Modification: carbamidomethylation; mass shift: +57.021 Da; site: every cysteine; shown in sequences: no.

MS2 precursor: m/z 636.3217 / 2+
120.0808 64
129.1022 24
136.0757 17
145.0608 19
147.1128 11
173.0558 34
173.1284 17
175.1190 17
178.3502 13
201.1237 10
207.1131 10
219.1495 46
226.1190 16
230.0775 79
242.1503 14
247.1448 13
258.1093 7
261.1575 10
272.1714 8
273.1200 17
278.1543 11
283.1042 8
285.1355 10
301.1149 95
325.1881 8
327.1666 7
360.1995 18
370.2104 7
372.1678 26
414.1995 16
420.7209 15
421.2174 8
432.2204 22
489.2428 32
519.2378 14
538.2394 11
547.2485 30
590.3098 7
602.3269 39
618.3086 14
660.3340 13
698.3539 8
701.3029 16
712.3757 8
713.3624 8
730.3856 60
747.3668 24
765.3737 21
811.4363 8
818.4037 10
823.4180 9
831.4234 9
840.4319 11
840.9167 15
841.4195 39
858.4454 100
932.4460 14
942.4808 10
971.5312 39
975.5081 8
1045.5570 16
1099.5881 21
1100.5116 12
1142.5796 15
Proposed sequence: (+43.01)-EGAIQQLENAR (good)
PTMs: carbamylation on the N-terminus; Chemical formula: C51H86N18O20; Theoretical neutral mass: 1270.6266 Da; Mass error: +1.8 ppm; Bonds covered: 9 of 10; Source protein: ATP synthase subunit b, chloroplastic (atpF, P56759); Position in protein: 72-82; Neutral mass: 1270.629 Da
Peak assignments: 145.0608 [a(1)] | 173.0558 [b(1)] | 175.1190 [y(1)] | 230.0775 [b(2)] | 242.1503 [int IQ] | 273.1200 [a(3)] | 283.1042 [b(3)-H2O] | 301.1149 [b(3)] | 360.1995 [y(3)] | 370.2104 [int IQQ] | 414.1995 [b(4)] | 420.7209 [y(7)-H2O 2+] | 421.2174 [y(7)-NH3 2+] | 489.2428 [y(4)] | 602.3269 [y(5)] | 712.3757 [y(6)-H2O] | 713.3624 [y(6)-NH3] | 730.3856 [y(6)] | 840.4319 [y(7)-H2O] | 841.4195 [y(7)-NH3] | 858.4454 [y(7)] | 971.5312 [y(8)] | 1099.5881 [y(10)]

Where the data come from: Organism(s): Arabidopsis thaliana. Conditions of this sample: material: whole seedlings; time: 11 days old. Enzyme: trypsin. Instrument: Orbitrap Fusion Lumos (fragmentation by HCD).